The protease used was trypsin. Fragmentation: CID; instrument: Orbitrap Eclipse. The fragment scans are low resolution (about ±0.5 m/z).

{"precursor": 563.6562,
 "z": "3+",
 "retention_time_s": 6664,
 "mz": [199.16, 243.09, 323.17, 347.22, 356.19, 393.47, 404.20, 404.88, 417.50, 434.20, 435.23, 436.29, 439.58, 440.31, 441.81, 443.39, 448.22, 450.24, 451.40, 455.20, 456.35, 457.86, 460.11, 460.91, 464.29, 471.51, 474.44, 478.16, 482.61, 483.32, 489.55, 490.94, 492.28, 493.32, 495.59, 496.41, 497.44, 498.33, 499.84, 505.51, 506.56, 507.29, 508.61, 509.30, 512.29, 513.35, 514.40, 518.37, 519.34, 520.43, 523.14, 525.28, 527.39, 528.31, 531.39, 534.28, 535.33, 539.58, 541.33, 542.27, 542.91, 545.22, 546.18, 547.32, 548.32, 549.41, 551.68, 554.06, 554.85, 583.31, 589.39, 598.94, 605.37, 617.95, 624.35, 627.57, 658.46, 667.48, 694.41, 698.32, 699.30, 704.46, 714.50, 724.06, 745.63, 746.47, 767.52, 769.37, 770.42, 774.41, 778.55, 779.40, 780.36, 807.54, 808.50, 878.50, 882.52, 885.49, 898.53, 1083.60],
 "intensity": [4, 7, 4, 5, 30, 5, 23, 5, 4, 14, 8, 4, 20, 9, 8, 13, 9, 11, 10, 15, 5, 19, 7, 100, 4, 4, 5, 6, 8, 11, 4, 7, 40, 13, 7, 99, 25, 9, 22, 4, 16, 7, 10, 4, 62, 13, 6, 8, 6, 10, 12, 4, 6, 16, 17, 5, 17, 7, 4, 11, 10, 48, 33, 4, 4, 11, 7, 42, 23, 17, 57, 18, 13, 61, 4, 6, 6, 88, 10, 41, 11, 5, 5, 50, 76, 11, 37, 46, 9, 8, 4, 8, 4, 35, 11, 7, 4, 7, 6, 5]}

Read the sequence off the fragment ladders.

The precursor is at m/z 563.6562, its charge is 3+, and its neutral mass is 1687.947 Da.

Reading from the C-terminal end, the y series starts at water plus a proton (19.018):
y2 243.09: +224.07 = a gap (could be H + S, in either order)
y3 356.19: +113.10 = L/I
y4 455.20: +99.01 = V
y5 512.29: +57.09 = G
y6 583.31: +71.02 = A
y7 698.32: +115.01 = D
y8 769.37: +71.05 = A
y9 882.52: +113.15 = L/I
Last y ion to MH+: 806.43 = an open gap

Reading the b ions from the N-terminus, with a proton (1.007) as the start:
b ion 694.41: +693.40 = an open gap
b ion 807.54: +113.13 = L/I

So far the sequence reads {693.40}LLADAGVL{224.07}, with masses in place of the unread parts. L = Leu or Ile.

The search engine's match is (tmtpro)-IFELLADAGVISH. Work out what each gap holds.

693.40 = (tmtpro)-IFE (calculated 693.402)
224.07 = SH (calculated 224.091)
Its calculated mass is 1687.947 Da, and the precursor gives 1687.947.

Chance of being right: 99%
Fragment matches: 243.09 y(2), 356.19 y(3), 441.81 y(9) 2+, 455.20 y(4), 456.35 y(4) isotope, 460.91 b(5) 2+, 496.41 b(6) 2+, 512.29 y(5), 513.35 y(5) isotope, 554.06 b(7) 2+, 583.31 y(6), 589.39 b(8) 2+, 617.95 b(9) 2+, 667.48 b(10) 2+, 694.41 b(3), 698.32 y(7), 699.30 y(7) isotope, 724.06 b(11) 2+, 767.52 b(12) 2+, 769.37 y(8), 770.42 y(8) isotope, 807.54 b(4), 808.50 b(4) isotope, 882.52 y(9)